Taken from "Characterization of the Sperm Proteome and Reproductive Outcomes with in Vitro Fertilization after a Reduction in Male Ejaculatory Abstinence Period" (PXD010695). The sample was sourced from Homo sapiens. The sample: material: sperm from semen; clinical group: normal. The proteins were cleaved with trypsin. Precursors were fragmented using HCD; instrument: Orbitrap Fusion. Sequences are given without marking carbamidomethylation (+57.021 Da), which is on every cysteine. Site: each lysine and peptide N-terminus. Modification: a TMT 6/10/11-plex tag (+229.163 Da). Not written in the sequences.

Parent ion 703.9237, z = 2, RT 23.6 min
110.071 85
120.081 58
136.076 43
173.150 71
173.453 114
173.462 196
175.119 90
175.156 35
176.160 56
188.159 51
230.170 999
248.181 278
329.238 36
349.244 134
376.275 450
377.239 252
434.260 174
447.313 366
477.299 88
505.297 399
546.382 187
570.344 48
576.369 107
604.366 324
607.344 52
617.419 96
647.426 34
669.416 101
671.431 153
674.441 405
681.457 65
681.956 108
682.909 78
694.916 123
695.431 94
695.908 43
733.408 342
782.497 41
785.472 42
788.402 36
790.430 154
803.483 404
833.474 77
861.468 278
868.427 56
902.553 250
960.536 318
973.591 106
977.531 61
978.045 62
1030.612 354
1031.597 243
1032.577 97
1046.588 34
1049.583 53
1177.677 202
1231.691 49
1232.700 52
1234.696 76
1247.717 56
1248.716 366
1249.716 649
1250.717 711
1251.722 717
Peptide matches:
- FGAVEGAVAK [0.99]
Modified residues: only the fixed ones | Molecular formula: C59[13C]8H109N13[15N]2O17 | Calculated mass: 1405.8335 Da | Precursor mass error: -0.5 ppm | Intensity explained: 55% | Bonds covered: 9 of 9 | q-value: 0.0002 | From protein: Prostaglandin E synthase 2 (PTGES2, Q9H7Z7) | Organism: Homo sapiens | Precursor neutral mass: 1405.833 Da | Residues the ladder does not order: none
Peak labels:
* 376.275 = y1
* 447.313 = y2
* 546.382 = y3
* 617.419 = y4
* 674.441 = y5
* 803.483 = y6
* 902.553 = y7
* 973.591 = y8
* 1030.612 = y9
* 377.239 = b1
* 434.260 = b2
* 505.297 = b3
* 604.366 = b4
* 733.408 = b5
* 790.430 = b6
* 861.468 = b7
* 960.536 = b8
* 785.472 = y6-H2O
* 349.244 = a1
* 477.299 = a3
* 576.369 = a4
* 833.474 = a7
* 694.916 = p-H2O++
* 120.081 = imm(F)
* 230.170 = tag ion